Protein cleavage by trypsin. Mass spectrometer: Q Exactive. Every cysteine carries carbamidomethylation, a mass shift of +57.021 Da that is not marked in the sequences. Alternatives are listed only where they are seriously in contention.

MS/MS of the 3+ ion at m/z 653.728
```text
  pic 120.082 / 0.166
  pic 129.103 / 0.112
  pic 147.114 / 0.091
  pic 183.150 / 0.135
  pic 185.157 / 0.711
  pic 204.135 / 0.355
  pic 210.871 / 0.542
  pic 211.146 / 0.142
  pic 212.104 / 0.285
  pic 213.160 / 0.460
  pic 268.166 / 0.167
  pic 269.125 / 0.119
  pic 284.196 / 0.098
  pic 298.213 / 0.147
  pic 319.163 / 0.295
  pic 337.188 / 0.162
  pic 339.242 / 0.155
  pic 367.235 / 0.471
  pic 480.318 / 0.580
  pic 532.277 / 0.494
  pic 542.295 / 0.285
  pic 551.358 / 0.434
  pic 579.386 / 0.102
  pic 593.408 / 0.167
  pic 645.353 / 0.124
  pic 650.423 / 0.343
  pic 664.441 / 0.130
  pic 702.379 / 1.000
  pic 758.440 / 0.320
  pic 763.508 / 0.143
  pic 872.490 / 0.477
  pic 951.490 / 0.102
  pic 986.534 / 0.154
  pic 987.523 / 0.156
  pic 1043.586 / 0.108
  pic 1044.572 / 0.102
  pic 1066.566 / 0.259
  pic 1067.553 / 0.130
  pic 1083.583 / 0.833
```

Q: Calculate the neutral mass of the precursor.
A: The m/z less the proton mass (1.00728), all multiplied by 3, is 1958.162 Da.

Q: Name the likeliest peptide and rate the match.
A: VLAPLGVLLPNGLGLNVDGK
How sure: near certain, 99%
Next best: none

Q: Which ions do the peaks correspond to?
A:
y1-H2O 129.103
y1 147.114
internal PL-CO 183.150
y2 204.135
internal PL 211.146
internal PN 212.104
b2 213.160
internal PLG 268.166
internal PNG 269.125
b3 284.196
y3 319.163
internal PLGV 367.235
internal PLGVL 480.318
y5 532.277
y11++ 542.295
b6 551.358
internal PLGVLL 593.408
y6 645.353
b7 650.423
y7 702.379
b8 763.508
y9 872.490
y10 986.534
y11-NH3 1066.566
y11 1083.583

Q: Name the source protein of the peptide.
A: Invasion associated locus B family protein (BruAb1_0488, Q57EQ1), residues 115 to 134.